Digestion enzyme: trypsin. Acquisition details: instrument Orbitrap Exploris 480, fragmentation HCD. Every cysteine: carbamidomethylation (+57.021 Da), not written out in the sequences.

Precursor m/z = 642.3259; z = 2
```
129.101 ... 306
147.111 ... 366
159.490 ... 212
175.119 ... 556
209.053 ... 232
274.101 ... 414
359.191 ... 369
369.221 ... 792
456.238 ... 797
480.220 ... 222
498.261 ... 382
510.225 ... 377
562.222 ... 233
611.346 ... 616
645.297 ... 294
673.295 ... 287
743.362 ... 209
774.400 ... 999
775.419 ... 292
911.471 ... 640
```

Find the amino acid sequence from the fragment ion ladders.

The precursor, m/z 642.3259 with charge state 2+, has neutral mass 1282.637 Da.

For the y series, read from the C-terminus and start from water plus a proton (19.018):
y1 175.119: +156.101 = R
y3 369.221: +194.102 = possibly P + P
y4 498.261: +129.040 = E
y5 611.346: +113.085 = L/I
y6 774.400: +163.054 = Y
y7 911.471: +137.071 = H
From the last y ion to the intact peptide (MH+): 372.17 = possibly W + W

b series, read from the N-terminus, beginning at a proton (1.007):
b 274.101: +273.094 = possibly S + W
b 510.225: +236.124 = possibly H + V
b 673.295: +163.070 = Y

Across the two ladders, b 274.101 to the complement of y 911.471: 99.08 = V

The steps fix [gap 273.094]VHYLE[gap 194.102]R, where a mass stands for residues that they leave open. Mass does not tell L from I, so L stands for either.

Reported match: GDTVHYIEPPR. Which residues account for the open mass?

The gap of 273.094 is GDT, calculated 273.096.
The gap of 194.102 is PP, calculated 194.106.
Total: 1282.631 Da calculated, 1282.637 Da from the precursor.

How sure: near certain, 99%
Fragment ions: y1 (175.119); b3 (274.101); y3 (369.221); y7++ (456.238); y4 (498.261); b5 (510.225); y5 (611.346); a6 (645.297); b6 (673.295); y6 (774.400); y7 (911.471)